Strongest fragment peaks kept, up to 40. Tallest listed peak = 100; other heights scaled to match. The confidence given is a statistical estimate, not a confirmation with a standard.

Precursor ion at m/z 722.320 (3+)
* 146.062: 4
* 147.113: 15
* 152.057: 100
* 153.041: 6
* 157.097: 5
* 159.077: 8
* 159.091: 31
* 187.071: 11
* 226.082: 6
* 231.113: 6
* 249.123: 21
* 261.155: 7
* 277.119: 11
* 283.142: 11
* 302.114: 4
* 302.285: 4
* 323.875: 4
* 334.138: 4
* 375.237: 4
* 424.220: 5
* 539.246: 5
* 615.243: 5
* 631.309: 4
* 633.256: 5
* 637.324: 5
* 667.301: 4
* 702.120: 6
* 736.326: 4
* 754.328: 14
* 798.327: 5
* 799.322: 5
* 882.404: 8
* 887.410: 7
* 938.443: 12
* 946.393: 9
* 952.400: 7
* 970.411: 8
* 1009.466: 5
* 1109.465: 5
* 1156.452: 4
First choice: KFVFDWDAGEDTSQDYNK (almost certain, 99%)
Mods: none; Formula: C97H133N23O34; Calculated mass: 2163.9385 Da; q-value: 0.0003; From protein: Probable ATP-dependent RNA helicase DDX23 (ddx-23, Q95QN2); Order not shown by the fragments: K1-V3, F4-D5, W6-D7, G9-E10, D11-T12
Interpreted peaks: 147.113 [y1]; 261.155 [y2]; 424.220 [y3]; 539.246 [y4]; 667.301 [y5]; 754.328 [y6]; 970.411 [y8]; 375.237 [b3]; 637.324 [b5]; 938.443 [b7]; 1009.466 [b8]; 736.326 [y6-18]; 952.400 [y8-18]; 159.091 [imm(W)]

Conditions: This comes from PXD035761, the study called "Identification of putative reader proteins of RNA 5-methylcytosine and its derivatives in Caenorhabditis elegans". Sampled organism(s): Caenorhabditis elegans. RNA pulldown study to find proteins that read 5-methylcytosine (m5C) and its oxidised derivatives (hm5C, hm5Cm, f5C) in C. elegans. Biotinylated RNA baits carrying modified cytosines in single-strand, double-strand and loop contexts were incubated with whole-worm lysates from gravid adults, with beads-only and unmodified-C baits as controls, in biological triplicate. Sample conditions: material: whole worm lysate, RNA bait pulldown; time: gravid adult; medium: NGM plates with E. coli HB101. The enzyme used for digestion was trypsin. Analysis was carried out on Q Exactive. Note that fragments of known charge are reported as if singly charged.